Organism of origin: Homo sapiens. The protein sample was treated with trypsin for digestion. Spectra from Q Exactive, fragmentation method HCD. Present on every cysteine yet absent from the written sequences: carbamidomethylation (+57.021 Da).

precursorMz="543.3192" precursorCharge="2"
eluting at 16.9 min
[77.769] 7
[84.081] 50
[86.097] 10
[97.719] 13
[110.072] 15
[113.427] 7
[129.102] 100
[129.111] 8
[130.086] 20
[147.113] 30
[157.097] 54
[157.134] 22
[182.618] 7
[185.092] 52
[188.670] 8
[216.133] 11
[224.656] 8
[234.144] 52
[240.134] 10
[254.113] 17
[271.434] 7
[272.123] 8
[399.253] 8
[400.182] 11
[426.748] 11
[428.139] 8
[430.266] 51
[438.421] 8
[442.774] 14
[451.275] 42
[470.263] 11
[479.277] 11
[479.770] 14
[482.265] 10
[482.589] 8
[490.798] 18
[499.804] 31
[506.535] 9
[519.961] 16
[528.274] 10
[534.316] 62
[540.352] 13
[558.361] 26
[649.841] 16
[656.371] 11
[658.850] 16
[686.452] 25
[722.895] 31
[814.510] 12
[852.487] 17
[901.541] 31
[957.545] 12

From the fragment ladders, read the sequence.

The precursor ion (m/z 543.3192, charge 2+) has a neutral mass of 1084.624 Da.

y ions in order from the C-terminus, measured from water plus a proton (19.018):
y1 147.113: +128.095 = K
y2 234.144: +87.031 = S
y4 430.266: +196.122 = a mass that would fit P + V
y5 558.361: +128.095 = K
y6 686.452: +128.091 = K
y7 814.510: +128.058 = Q
y8 901.541: +87.031 = S
Interval from the last y ion to the full peptide (MH+): 184.09 = a mass that would fit P + S

From a start of one proton (1.007), the b ions read from the N-terminal end:
b2 185.092: +184.085 = a mass that would fit P + S
b3 272.123: +87.031 = S
b4 400.182: +128.059 = Q
b5 528.274: +128.092 = K
b6 656.371: +128.097 = K
b8 852.487: +196.116 = a mass that would fit P + V
Beyond the last b ion, up to the whole peptide (MH+, less water): 215.13 = a mass that would fit K + S

So far the sequence reads [184.085]SQKK[196.116]SK, with masses in place of the unread parts.

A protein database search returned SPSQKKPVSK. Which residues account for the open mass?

184.085 Da is SP, whose residues add up to 184.085.
196.116 Da is PV, whose residues add up to 196.121.
Total: 1084.624 Da calculated, 1084.624 Da from the precursor.

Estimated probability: 99%
Ions assigned: imm(K-NH3) 84.081, y1-H2O 129.102, y1-NH3 130.086, y1 147.113, a2 157.097, b2 185.092, y2-H2O 216.133, y2 234.144, b3-H2O 254.113, b3 272.123, y7-NH3(2+) 399.253, b4 400.182, b8(2+) 426.748, y4 430.266, y8(2+) 451.275, b9(2+) 470.263, y9-H2O(2+) 490.798, y9(2+) 499.804, b5 528.274, prec-H2O(2+) 534.316, y5-H2O 540.352, y5 558.361, b6 656.371, y6 686.452, y7 814.510, b8 852.487, y8 901.541